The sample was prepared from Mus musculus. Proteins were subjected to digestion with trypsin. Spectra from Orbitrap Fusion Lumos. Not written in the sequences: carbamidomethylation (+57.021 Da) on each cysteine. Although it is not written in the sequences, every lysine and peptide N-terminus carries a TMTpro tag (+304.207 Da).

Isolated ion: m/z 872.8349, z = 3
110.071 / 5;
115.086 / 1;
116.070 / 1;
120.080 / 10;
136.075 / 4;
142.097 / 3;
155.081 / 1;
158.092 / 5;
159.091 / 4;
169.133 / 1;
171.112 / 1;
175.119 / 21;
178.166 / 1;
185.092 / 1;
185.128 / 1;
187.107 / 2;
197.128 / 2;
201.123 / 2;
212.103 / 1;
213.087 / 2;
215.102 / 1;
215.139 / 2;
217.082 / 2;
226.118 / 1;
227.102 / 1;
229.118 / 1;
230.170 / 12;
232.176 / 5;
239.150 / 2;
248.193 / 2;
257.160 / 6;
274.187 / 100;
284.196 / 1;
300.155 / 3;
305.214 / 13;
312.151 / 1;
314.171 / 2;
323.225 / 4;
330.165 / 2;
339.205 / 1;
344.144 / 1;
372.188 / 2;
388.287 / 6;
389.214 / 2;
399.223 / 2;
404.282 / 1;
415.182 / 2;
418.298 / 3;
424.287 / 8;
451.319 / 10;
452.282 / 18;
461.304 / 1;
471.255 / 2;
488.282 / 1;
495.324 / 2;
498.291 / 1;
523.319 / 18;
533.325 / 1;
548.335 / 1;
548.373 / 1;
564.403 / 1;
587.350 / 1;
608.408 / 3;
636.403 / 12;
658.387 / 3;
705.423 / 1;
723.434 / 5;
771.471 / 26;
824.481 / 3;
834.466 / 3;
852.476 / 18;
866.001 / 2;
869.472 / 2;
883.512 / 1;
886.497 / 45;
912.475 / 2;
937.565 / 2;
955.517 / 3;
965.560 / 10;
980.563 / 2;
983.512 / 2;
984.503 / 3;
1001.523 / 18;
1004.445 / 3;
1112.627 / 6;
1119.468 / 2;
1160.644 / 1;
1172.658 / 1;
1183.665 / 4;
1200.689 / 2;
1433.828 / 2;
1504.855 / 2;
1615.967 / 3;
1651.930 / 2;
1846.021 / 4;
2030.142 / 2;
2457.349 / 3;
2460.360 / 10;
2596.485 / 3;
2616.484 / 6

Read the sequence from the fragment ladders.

The precursor is at m/z 872.8349, its charge is 3+, and its neutral mass is 2615.483 Da.

y ladder from the C-terminus, baseline water + proton = 19.018:
y1 175.119: +156.101 = R
y2 274.187: +99.068 = V
y3 389.214: +115.027 = D
y4 488.282: +99.068 = V
y5 587.350: +99.068 = V
y6 658.387: +71.037 = A
y7 771.471: +113.084 = L/I
y8 886.497: +115.026 = D
y9 1001.523: +115.026 = a gap consistent with D
y10 1433.828: +432.305 = K(+304.21)
y11 1504.855: +71.027 = A
y12 1651.930: +147.075 = F
Subtract the last y ion from the whole peptide (MH+): 964.56 = an open gap

b series, reading in from the N-terminus, initial value a proton (1.007):
b1 452.282: +451.275 = F with the terminal +304.21
b2 523.319: +71.037 = A
b3 636.403: +113.084 = L/I
b4 723.434: +87.031 = S
b5 852.476: +129.042 = E
b6 965.560: +113.084 = L/I
b7 1112.627: +147.067 = F
b8 1183.665: +71.038 = A
b9 1615.967: +432.302 = K(+304.21)
b11 1846.021: +230.054 = a gap consistent with D + D
b13 2030.142: +184.121 = a gap (could be A + L/I, in either order)

These singly charged ions give only part of the sequence: FALSELFAK<gap 115.026>DLAVVDVR. Any L could be I.

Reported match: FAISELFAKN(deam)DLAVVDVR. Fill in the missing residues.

Gap 115.026 -> N(deam) (115.027)
Total: 2615.482 Da calculated, 2615.483 Da from the precursor.

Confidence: 99%
What each peak is: y(1) (175.119); y(2) (274.187); y(3) (389.214); y(4) (488.282); y(5) (587.350); y(6) (658.387); y(7) (771.471); y(8) (886.497); y(9) (1001.523); y(10) (1433.828); y(11) (1504.855); y(12) (1651.930); b(1) (452.282); b(2) (523.319); b(3) (636.403); b(4) (723.434); b(5) (852.476); b(6) (965.560); b(7) (1112.627); b(8) (1183.665); b(9) (1615.967); b(10)²⁺ (866.001); b(11) (1846.021); b(13) (2030.142); y(1)-NH3 (158.092); y(2)-NH3 (257.160); y(3)-NH3 (372.188); y(4)-NH3 (471.255); y(8)-NH3 (869.472); y(9)-H2O (983.512); y(9)-NH3 (984.503); b(4)-H2O (705.423); b(5)-H2O (834.466); a(1) (424.287); a(2) (495.324); a(3) (608.408); a(5) (824.481); a(6) (937.565); precursor (2616.484); int(AV) (171.112); int(AI) (185.128); int(VD-CO) (187.107); int(IS) (201.123); int(VD) (215.102); int(SE) (217.082); int(DL) (229.118); int(LAV) (284.196); int(DLA) (300.155); int(VVD) (314.171); int(ISE) (330.165); int(N(deam)DL) (344.144); int(DLAV) (399.223); int(N(deam)DLA) (415.182); int(KN(deam)) (548.335); imm. F (120.080); whole tag (305.214)